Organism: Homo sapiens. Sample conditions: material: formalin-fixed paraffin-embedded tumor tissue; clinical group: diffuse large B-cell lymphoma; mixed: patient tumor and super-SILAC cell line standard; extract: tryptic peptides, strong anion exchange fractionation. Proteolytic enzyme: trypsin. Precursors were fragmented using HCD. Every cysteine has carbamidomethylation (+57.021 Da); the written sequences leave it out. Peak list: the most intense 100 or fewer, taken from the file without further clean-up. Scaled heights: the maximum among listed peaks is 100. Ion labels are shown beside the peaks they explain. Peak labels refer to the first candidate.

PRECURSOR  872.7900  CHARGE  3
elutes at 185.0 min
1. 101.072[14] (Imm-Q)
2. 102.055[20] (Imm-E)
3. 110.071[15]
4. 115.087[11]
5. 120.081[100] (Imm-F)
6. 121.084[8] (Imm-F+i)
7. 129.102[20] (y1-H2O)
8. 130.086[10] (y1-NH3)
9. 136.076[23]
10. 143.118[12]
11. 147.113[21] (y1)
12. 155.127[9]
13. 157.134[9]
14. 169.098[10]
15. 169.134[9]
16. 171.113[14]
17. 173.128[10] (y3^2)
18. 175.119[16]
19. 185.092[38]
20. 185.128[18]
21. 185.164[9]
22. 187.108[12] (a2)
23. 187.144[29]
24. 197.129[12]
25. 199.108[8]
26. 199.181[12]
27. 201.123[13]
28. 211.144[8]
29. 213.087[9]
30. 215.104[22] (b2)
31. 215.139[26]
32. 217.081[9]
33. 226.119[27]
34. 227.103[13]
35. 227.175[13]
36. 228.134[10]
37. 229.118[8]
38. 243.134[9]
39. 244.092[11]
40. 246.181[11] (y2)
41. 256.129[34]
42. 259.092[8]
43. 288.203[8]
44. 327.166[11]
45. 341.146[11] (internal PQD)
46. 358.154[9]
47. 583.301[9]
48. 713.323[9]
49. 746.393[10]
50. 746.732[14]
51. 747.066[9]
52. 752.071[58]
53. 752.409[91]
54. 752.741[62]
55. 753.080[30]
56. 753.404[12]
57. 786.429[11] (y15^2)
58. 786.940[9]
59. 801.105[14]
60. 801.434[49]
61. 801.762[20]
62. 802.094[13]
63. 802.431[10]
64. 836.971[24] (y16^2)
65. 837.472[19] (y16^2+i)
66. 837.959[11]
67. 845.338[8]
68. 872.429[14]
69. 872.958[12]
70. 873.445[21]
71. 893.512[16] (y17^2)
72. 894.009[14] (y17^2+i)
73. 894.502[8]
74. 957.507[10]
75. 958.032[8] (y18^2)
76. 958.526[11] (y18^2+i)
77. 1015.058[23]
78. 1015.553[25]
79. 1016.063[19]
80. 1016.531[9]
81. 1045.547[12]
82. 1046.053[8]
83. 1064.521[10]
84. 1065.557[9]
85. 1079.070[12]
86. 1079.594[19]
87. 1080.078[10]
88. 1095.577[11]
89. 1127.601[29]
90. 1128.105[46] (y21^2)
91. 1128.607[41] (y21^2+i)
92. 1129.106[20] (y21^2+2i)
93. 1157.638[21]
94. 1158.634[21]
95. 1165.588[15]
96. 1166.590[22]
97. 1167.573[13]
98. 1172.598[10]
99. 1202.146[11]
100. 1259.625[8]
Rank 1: VDFPQDQ[+0.9840]LTALTGRIQEAGTEVVK [outside chance, 30%]; VDFPQDQLTALTGRIQEAGTEVVK isolated at M+1 [outside chance, 30%]; VDFPQ[+0.9840]DQLTALTGRIQEAGTEVVK [outside chance, 30%]
Protein match: Malate dehydrogenase, mitochondrial (MDH2, P40926)